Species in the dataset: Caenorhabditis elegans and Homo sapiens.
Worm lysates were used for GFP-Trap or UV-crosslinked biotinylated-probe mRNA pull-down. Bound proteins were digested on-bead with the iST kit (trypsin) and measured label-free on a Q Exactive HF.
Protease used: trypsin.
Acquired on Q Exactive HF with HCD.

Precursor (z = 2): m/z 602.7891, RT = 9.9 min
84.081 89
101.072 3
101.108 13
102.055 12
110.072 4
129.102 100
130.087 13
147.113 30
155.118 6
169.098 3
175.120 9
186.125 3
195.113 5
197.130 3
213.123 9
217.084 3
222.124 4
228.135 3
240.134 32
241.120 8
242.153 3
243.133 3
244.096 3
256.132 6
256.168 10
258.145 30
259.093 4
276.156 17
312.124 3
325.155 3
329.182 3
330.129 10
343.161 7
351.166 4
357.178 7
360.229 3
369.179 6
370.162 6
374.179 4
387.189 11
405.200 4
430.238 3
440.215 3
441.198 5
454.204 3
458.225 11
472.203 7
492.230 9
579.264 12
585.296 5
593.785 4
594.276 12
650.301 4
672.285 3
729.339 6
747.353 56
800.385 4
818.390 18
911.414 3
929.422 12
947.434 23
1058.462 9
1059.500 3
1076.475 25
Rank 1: KEEAPASSEEK - 99%
Elemental formula: C49H81N13O22
Calculated mass: 1203.5619 Da
Cleavages seen: 10 of 10
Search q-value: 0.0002
Protein: AT hook Transcription Factor family (attf-2, O17406)
Position in protein: 170-180
Species: Caenorhabditis elegans
Ion assignments:
84.081	imm K-NH3
101.108	a1
102.055	imm E
129.102	y1-H2O
130.087	y1-NH3
147.113	y1
169.098	AP internal
217.084	SE internal
240.134	b2-H2O
241.120	b2-NH3
258.145	b2
259.093	EE internal
276.156	y2
330.129	EEA internal
343.161	PASS internal
357.178	b7²⁺
369.179	b3-H2O
370.162	b3-NH3
374.179	y7²⁺
387.189	b3
405.200	y3
440.215	b4-H2O
441.198	b4-NH3
458.225	b4
472.203	PASSE internal
492.230	y4
579.264	y5
593.785	parent-H2O²⁺
594.276	parent-NH3²⁺
650.301	y6
729.339	y7-H2O
747.353	y7
800.385	b8
818.390	y8
911.414	b9-H2O
929.422	b9
947.434	y9
1058.462	b10
1076.475	y10